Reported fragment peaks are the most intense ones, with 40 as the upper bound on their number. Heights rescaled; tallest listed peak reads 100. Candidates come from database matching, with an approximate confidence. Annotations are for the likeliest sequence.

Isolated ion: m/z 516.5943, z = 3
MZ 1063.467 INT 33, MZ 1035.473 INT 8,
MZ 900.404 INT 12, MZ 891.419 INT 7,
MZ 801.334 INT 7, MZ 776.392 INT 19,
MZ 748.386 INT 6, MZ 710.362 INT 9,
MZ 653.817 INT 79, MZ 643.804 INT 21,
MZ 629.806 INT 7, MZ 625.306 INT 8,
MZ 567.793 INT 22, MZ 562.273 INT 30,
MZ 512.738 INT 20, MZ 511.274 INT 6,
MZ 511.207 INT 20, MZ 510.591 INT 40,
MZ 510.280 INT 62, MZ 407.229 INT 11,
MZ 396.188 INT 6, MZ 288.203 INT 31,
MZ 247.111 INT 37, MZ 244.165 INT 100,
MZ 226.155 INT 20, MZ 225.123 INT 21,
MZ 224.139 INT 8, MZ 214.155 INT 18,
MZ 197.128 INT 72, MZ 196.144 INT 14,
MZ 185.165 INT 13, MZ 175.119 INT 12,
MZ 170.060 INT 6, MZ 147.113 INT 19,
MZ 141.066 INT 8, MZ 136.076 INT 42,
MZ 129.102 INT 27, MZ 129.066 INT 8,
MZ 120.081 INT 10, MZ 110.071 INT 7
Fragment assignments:
244.165: y2
653.817: y11²⁺
510.280: y8²⁺
136.076: Imm-Y
510.591: precursor-H2O³⁺
562.273: b10-H2O²⁺
129.102: y1-H2O
567.793: y9²⁺
643.804: b11-H2O²⁺
225.123: b2-NH3
226.155: y2-H2O
512.738: b9-H2O²⁺
147.113: y1
214.155: a2
407.229: y3
710.362: y12²⁺
224.139: b2-H2O
625.306: y10²⁺
396.188: b4-H2O
First choice: QLGDDLRDEVYPK
Certainty: confident
Chemical formula: C67H106N18O24 | Theoretical neutral mass: 1546.7627 Da | Share of listed intensity explained: 62% | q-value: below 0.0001 | Precursor neutral mass: 1546.761 Da

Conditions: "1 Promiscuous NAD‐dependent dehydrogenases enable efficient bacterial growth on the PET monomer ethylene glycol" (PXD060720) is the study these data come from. The analysed material came from Paracoccus denitrificans SD1. Conditions of this sample: material: cells. Cleaved with trypsin. Tandem mass spectra were obtained on Orbitrap Exploris 480 by means of HCD fragmentation.